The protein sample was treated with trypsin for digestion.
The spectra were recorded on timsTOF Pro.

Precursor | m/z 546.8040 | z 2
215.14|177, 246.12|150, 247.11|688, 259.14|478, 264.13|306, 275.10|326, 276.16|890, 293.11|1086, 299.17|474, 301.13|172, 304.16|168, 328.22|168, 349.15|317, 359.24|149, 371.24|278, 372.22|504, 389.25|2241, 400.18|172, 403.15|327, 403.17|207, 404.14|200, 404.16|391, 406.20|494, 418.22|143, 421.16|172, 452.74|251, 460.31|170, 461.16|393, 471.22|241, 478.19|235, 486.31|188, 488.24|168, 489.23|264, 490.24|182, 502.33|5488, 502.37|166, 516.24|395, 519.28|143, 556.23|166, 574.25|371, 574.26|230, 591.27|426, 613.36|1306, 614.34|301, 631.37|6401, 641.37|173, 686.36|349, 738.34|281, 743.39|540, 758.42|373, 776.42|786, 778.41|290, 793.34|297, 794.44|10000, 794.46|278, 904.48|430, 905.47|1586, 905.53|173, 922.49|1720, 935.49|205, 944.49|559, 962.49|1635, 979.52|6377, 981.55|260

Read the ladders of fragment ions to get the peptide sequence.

For precursor m/z 546.8040 and charge 2+: neutral mass 1091.593 Da.

y series, reading in from the C-terminus, initial value water plus a proton (19.018):
y2 276.16: +257.14 = a gap (could be E + K, or R + T, in either order)
y3 389.25: +113.09 = L/I
y4 502.33: +113.08 = L/I
y5 631.37: +129.04 = E
y6 794.44: +163.07 = Y
y7 922.49: +128.05 = Q
y8 979.52: +57.03 = G
What remains between the final y ion and the whole peptide (MH+)? 113.08 = L/I

b series from the N-terminal end, starting value H+ (1.007):
b? 299.17: +298.16 = a gap, left open
b? 591.27: +292.10 = a gap (could be E + Y, in either order)

From these steps alone: LGQYELL<257.14>. Leu and Ile weigh the same, so both are written L.

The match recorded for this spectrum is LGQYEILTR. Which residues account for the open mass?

257.14 Da is TR, whose residues add up to 257.149.
The whole peptide comes to 1091.598 Da, against 1091.593 measured.

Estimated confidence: almost certain
Fragment annotation: 794.44 -> y6+ | 631.37 -> y5+ | 979.52 -> y8+ | 502.33 -> y4+ | 389.25 -> y3+ | 922.49 -> y7+ | 962.49 -> y8-NH3+ | 905.47 -> y7-NH3+ | 613.36 -> y5-H2O+ | 293.11 -> internal-YE | 276.16 -> y2+ | 372.22 -> y3-NH3+ | 406.20 -> internal-YEI | 259.14 -> y2-NH3+ | 299.17 -> b3+ | 904.48 -> y7-H2O+ | 591.27 -> b5+ | 574.25 -> b5-NH3+ | 275.10 -> internal-YE-H2O | 349.15 -> internal-GQY | 614.34 -> y5-NH3+ | 452.74 -> y7-H2O++ | 478.19 -> internal-GQYE | 215.14 -> internal-LT | 328.22 -> internal-ILT | 519.28 -> internal-YEIL